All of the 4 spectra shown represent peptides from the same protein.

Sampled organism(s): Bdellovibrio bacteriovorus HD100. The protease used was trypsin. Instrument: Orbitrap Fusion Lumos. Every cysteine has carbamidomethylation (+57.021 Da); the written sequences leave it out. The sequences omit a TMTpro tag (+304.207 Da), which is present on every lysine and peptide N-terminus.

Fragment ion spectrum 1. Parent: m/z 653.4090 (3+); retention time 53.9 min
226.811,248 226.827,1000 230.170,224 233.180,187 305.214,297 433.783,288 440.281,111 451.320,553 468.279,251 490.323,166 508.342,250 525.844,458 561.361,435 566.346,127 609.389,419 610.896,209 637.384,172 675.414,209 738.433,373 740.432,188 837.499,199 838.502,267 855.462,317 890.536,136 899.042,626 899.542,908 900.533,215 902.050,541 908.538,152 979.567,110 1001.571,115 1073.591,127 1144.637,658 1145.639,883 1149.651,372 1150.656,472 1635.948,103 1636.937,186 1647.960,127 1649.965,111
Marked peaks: {"intact tag": 305.214, "b2++": 433.783, "y1": 451.320, "b3++": 490.323, "y2": 508.342, "b4++": 525.844, "b5++": 561.361, "y3": 609.389, "b6++": 610.896, "b7++": 675.414, "y4": 738.433, "y5": 837.499, "y6-H2O": 890.536, "y6": 908.538, "y7": 979.567}
Peptide matches:
1. KEIAAVETGK 99%

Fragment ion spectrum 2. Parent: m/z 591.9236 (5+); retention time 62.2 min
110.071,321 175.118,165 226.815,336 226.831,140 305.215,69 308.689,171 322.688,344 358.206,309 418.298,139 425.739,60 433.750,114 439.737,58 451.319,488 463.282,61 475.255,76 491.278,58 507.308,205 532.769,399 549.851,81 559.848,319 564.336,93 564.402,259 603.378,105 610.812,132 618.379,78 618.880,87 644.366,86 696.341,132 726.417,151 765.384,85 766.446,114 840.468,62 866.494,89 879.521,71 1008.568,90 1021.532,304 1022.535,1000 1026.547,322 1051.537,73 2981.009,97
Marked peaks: {"imm. H": 110.071, "intact tag": 305.215, "b3++": 322.688, "b4++": 358.206, "b5++": 439.737, "y1": 451.319, "b6++": 475.255, "b2": 507.308, "b7++": 532.769, "y7++": 549.851, "y2": 564.402, "b9++": 610.812, "y8++": 618.379, "y8++ 13C": 618.880, "b3": 644.366, "b11++": 696.341, "y10++": 726.417}
Peptide matches:
1. TTHAYADVGNGISEHGLLNHLK 99%
Probable second peptide in the scan: IANYLER [z=2] - y1 175.118, b3 603.378, y6 765.384, b5 879.521, b6 1008.568

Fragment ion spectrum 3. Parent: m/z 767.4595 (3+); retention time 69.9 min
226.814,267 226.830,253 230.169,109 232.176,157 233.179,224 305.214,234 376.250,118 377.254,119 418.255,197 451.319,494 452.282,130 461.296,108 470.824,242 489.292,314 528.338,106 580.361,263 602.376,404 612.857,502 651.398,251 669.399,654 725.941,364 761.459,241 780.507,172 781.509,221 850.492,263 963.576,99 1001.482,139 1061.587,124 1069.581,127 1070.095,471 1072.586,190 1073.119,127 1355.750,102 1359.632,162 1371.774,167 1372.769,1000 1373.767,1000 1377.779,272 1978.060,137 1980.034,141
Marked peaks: {"intact tag": 305.214, "y1": 451.319, "y2": 580.361, "b6++": 612.857, "y3": 651.398, "b7++": 669.399, "b8++": 725.941, "b9++": 761.459, "y5": 850.492, "y6": 963.576}
Peptide matches:
1. TDKAAEIIAQAEK 99%

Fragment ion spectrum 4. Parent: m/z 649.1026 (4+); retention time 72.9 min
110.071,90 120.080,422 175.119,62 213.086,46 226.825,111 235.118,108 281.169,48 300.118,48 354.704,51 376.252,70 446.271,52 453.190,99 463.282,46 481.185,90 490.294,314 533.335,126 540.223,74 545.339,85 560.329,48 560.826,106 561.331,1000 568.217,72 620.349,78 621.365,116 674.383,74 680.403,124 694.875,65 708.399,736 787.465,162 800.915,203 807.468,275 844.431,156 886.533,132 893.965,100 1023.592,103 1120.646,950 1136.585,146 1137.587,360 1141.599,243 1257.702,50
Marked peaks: {"imm. H": 110.071, "imm. F": 120.080, "y1": 175.119, "internal PD": 213.086, "internal HP": 235.118, "internal SPD": 300.118, "b1": 376.252, "y4": 446.271, "internal PDMH": 481.185, "b2": 490.294, "a3": 533.335, "y5": 545.339, "y10++": 560.826, "b3": 561.331, "y11-H2O++": 620.349, "y6": 674.383, "a4": 680.403, "y12++": 694.875, "b4": 708.399, "y7": 787.465, "y14++": 800.915, "b5": 807.468, "y15++": 844.431, "y8": 886.533, "y16++": 893.965, "y9": 1023.592, "y10": 1120.646, "y11": 1257.702}
Peptide matches:
1. ANAFVVSPDMHPHVIEVIGTR 99%

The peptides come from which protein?
Glycine dehydrogenase (decarboxylating) (gcvP, Q6MPZ6).

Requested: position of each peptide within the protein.
TTHAYADVGNGISEHGLLNHLK (50-71), ANAFVVSPDMHPHVIEVIGTR (168-188), TDKAAEIIAQAEK (393-405), KEIAAVETGK (877-886).

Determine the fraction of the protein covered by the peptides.
They cover 7% of the protein, 66 of its 958 residues.